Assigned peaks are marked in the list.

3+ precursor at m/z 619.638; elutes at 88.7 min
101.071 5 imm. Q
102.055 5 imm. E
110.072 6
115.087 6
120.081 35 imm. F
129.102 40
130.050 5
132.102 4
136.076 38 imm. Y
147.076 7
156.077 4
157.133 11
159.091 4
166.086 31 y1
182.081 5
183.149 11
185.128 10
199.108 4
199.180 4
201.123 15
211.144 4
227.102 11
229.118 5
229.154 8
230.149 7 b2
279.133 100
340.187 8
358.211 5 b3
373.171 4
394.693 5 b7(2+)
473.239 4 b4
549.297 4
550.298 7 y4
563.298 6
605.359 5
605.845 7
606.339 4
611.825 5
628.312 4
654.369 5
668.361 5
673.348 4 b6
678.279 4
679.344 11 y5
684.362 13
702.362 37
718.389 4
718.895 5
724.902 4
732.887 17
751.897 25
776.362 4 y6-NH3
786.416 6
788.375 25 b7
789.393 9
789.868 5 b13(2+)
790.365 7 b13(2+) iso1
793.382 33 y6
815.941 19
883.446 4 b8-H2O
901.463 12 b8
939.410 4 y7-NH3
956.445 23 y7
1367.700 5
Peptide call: TKQDSLDIYNERDLF, probability 0.99
Cleavages seen: 11 of 14; Protein's organism: Homo sapiens; Residues whose order the peaks leave open: T1-K2, S5-L6, R12-D13

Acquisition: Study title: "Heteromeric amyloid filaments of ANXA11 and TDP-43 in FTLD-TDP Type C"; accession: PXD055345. The sample was obtained from Homo sapiens. Conditions of this sample: material: prefrontal cortex, sarkosyl-insoluble filament extract; clinical group: FTLD-TDP type C; extract: sarkosyl-insoluble, chymotrypsin digest; fraction: 2. Enzyme: chymotrypsin. MS2 spectra: HCD, acquired on Q Exactive Plus.